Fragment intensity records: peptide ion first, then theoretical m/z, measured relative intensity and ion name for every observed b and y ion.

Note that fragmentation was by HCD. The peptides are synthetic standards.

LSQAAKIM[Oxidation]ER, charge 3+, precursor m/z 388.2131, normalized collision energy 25
m_z 175.119, abundance 32, id y(1); m_z 201.123, abundance 128, id b(2); m_z 226.102, abundance 1, id y(3)(2+); m_z 282.644, abundance 17, id y(4)(2+); m_z 304.162, abundance 14, id y(2); m_z 329.182, abundance 6, id b(3); m_z 346.692, abundance 75, id y(5)(2+); m_z 382.210, abundance 163, id y(6)(2+); m_z 400.219, abundance 6, id b(4); m_z 417.729, abundance 354, id y(7)(2+);
m_z 451.197, abundance 63, id y(3); m_z 471.256, abundance 2, id b(5); m_z 481.758, abundance 249, id y(8)(2+); m_z 494.760, abundance 1, id b(9)(2+); m_z 525.274, abundance 1000, id y(9)(2+); m_z 564.281, abundance 124, id y(4); m_z 599.351, abundance 7, id b(6); m_z 692.376, abundance 59, id y(5); m_z 763.413, abundance 66, id y(6); m_z 834.450, abundance 62, id y(7)

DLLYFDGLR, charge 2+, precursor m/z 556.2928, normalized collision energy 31
m_z 175.119, abundance 74, id y(1); m_z 229.118, abundance 801, id b(2); m_z 288.203, abundance 7, id y(2); m_z 304.164, abundance 8, id y(5)(2+); m_z 342.202, abundance 252, id b(3); m_z 345.224, abundance 432, id y(3); m_z 385.695, abundance 9, id y(6)(2+); m_z 442.237, abundance 29, id y(7)(2+); m_z 460.251, abundance 380, id y(4); m_z 505.266, abundance 8, id b(4);
m_z 607.320, abundance 850, id y(5); m_z 652.334, abundance 9, id b(5); m_z 770.383, abundance 1000, id y(6); m_z 883.467, abundance 479, id y(7)

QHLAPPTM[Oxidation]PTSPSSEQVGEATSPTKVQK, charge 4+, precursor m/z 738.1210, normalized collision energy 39
m_z 147.113, abundance 312, id y(1); m_z 266.125, abundance 559, id b(2); m_z 274.153, abundance 114, id b(5)(2+); m_z 275.171, abundance 245, id y(2); m_z 350.721, abundance 158, id y(6)(2+); m_z 374.240, abundance 252, id y(3); m_z 379.209, abundance 666, id b(3); m_z 450.246, abundance 1000, id b(4); m_z 502.335, abundance 219, id y(4); m_z 547.299, abundance 267, id b(5);
m_z 603.382, abundance 103, id y(5); m_z 700.435, abundance 672, id y(6); m_z 745.399, abundance 81, id b(7); m_z 787.467, abundance 329, id y(7); m_z 789.367, abundance 73, id b(15)(2+); m_z 886.955, abundance 165, id y(17)(2+); m_z 888.515, abundance 288, id y(8); m_z 892.435, abundance 169, id b(8); m_z 892.438, abundance 169, id b(26)(3+); m_z 930.471, abundance 107, id y(18)(2+);
m_z 959.552, abundance 279, id y(9); m_z 1088.595, abundance 75, id y(10); m_z 1145.616, abundance 554, id y(11); m_z 1244.684, abundance 145, id y(12)

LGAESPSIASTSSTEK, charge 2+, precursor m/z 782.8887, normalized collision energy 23
m_z 147.113, abundance 22, id y(1); m_z 171.113, abundance 64, id b(2); m_z 242.150, abundance 125, id b(3); m_z 276.155, abundance 13, id y(2); m_z 371.193, abundance 235, id b(4); m_z 377.203, abundance 22, id y(3); m_z 458.225, abundance 303, id b(5); m_z 464.235, abundance 31, id y(4); m_z 551.267, abundance 40, id y(5); m_z 554.280, abundance 121, id y(11)(2+);
m_z 555.277, abundance 32, id b(6); m_z 597.796, abundance 119, id y(12)(2+); m_z 642.309, abundance 30, id b(7); m_z 652.315, abundance 40, id y(6); m_z 662.317, abundance 36, id y(13)(2+); m_z 697.836, abundance 95, id y(14)(2+); m_z 726.347, abundance 77, id y(15)(2+); m_z 739.347, abundance 166, id y(7); m_z 755.393, abundance 121, id b(8); m_z 810.384, abundance 319, id y(8);
m_z 826.430, abundance 54, id b(9); m_z 913.463, abundance 14, id b(10); m_z 923.468, abundance 48, id y(9); m_z 1010.500, abundance 69, id y(10); m_z 1014.510, abundance 8, id b(11); m_z 1107.553, abundance 1000, id y(11); m_z 1188.574, abundance 6, id b(13); m_z 1194.585, abundance 392, id y(12); m_z 1323.627, abundance 74, id y(13); m_z 1394.665, abundance 15, id y(14);
m_z 1418.665, abundance 13, id b(15); m_z 1451.686, abundance 21, id y(15)

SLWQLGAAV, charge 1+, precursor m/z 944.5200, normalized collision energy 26
m_z 387.203, abundance 188, id b(3); m_z 430.266, abundance 288, id y(5); m_z 515.261, abundance 742, id b(4); m_z 558.325, abundance 176, id y(6); m_z 628.345, abundance 754, id b(5); m_z 685.367, abundance 428, id b(6); m_z 756.404, abundance 1000, id b(7); m_z 827.441, abundance 938, id b(8)

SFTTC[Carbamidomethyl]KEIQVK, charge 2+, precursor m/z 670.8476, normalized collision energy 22
m_z 147.113, abundance 314, id y(1); m_z 235.108, abundance 302, id b(2); m_z 246.181, abundance 247, id y(2); m_z 336.155, abundance 111, id b(3); m_z 374.240, abundance 176, id y(3); m_z 487.324, abundance 240, id y(4); m_z 503.273, abundance 223, id y(8)(2+); m_z 548.261, abundance 130, id b(9)(2+); m_z 553.797, abundance 1000, id y(9)(2+); m_z 597.795, abundance 72, id b(10)(2+);
m_z 616.366, abundance 181, id y(5); m_z 627.332, abundance 123, id y(10)(2+); m_z 744.461, abundance 171, id y(6); m_z 854.371, abundance 179, id b(7); m_z 904.492, abundance 151, id y(7); m_z 967.455, abundance 156, id b(8); m_z 1005.540, abundance 180, id y(8); m_z 1095.514, abundance 244, id b(9); m_z 1106.587, abundance 214, id y(9); m_z 1194.582, abundance 257, id b(10)

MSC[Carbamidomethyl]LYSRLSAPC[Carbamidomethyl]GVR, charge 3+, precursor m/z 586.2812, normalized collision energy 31
m_z 175.119, abundance 69, id y(1); m_z 219.080, abundance 102, id b(2); m_z 246.123, abundance 71, id y(4)(2+); m_z 294.650, abundance 121, id y(5)(2+); m_z 330.168, abundance 10, id y(6)(2+); m_z 331.209, abundance 21, id y(3); m_z 379.110, abundance 62, id b(3); m_z 449.699, abundance 20, id b(7)(2+); m_z 491.239, abundance 44, id y(4); m_z 508.277, abundance 33, id y(9)(2+);
m_z 549.757, abundance 4, id b(9)(2+); m_z 551.793, abundance 170, id y(10)(2+); m_z 585.276, abundance 6, id b(10)(2+); m_z 588.292, abundance 240, id y(5); m_z 633.325, abundance 662, id y(11)(2+); m_z 659.329, abundance 55, id y(6); m_z 689.867, abundance 504, id y(12)(2+); m_z 746.361, abundance 68, id y(7); m_z 769.882, abundance 713, id y(13)(2+); m_z 813.398, abundance 1000, id y(14)(2+);
m_z 859.445, abundance 37, id y(8); m_z 898.391, abundance 9, id b(7); m_z 1011.475, abundance 7, id b(8); m_z 1098.507, abundance 9, id b(9); m_z 1169.544, abundance 17, id b(10)

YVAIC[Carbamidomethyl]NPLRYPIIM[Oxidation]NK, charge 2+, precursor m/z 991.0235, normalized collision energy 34
m_z 147.113, abundance 204, id y(1); m_z 261.156, abundance 398, id y(2); m_z 263.139, abundance 909, id b(2); m_z 334.176, abundance 1000, id b(3); m_z 408.191, abundance 389, id y(3); m_z 447.260, abundance 118, id b(4); m_z 521.275, abundance 186, id y(4); m_z 544.289, abundance 91, id b(9)(2+); m_z 625.821, abundance 67, id b(10)(2+); m_z 674.348, abundance 95, id b(11)(2+);
m_z 730.890, abundance 105, id b(12)(2+); m_z 731.412, abundance 143, id y(6); m_z 767.897, abundance 65, id y(12)(2+); m_z 859.958, abundance 61, id y(14)(2+); m_z 1087.572, abundance 341, id b(9); m_z 1250.635, abundance 159, id b(10); m_z 1260.713, abundance 156, id y(10); m_z 1374.756, abundance 66, id y(11); m_z 1460.772, abundance 232, id b(12); m_z 1534.787, abundance 124, id y(12);
m_z 1573.856, abundance 283, id b(13)